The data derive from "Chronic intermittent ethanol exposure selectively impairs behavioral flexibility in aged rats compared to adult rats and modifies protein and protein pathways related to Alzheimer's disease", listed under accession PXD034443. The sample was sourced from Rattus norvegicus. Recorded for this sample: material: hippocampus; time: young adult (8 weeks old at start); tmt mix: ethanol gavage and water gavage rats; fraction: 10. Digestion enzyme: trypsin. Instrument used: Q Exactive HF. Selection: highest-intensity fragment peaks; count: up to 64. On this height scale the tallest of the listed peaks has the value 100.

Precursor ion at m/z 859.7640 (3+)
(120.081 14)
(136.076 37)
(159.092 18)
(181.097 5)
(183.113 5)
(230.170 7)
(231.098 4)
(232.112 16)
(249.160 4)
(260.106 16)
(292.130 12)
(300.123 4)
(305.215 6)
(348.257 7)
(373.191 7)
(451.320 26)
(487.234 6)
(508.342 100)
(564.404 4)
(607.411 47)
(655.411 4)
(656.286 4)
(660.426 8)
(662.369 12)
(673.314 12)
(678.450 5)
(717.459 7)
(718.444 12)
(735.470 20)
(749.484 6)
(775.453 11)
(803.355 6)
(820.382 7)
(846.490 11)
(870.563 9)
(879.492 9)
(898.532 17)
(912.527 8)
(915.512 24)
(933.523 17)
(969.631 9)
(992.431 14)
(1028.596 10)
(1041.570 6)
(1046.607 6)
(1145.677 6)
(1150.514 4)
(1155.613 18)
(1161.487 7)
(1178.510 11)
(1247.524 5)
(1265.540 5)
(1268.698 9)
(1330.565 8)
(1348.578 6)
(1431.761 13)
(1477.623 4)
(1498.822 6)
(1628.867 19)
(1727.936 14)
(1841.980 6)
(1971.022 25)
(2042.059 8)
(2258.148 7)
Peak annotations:
* 451.320 = y1 +K[TMTpro]
* 508.342 = y2 +G
* 607.411 = y3 +V
* 735.470 = y4 +Q
* 898.532 = y5 +Y
* 260.106 = b2 +C[Carbamidomethyl]V
* 373.191 = b3 +L
* 487.234 = b4 +N
* 673.314 = b5 +W
* 820.382 = b6 +F
* 992.431 = b8 +GD
* 1178.510 = b9 +W
* 1265.540 = b10 +S
* 717.459 = y4-H2O
* 718.444 = y4-NH3
* 656.286 = b5-NH3
* 803.355 = b6-NH3
* 1161.487 = b9-NH3
* 1247.524 = b10-H2O
* 1348.578 = b11-H2O
* 1477.623 = b12-H2O
* 232.112 = a2
* 1150.514 = a9
* 231.098 = int. TE
* 292.130 = int. YQ
* 120.081 = imm(F)
* 136.076 = imm(Y)
* 159.092 = imm(W)
* 305.215 = intact tag
Peptide call: C[Carbamidomethyl]VLNWFGDWSTEALYQVGK[TMTpro]
Estimated probability: 99%
Calculated mass: 2576.2694 Da; Explained intensity: 58%; Bond coverage: 13 of 18; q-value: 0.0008; Order not fixed by the main ion series: C1-V2, G7-D8, T11-L14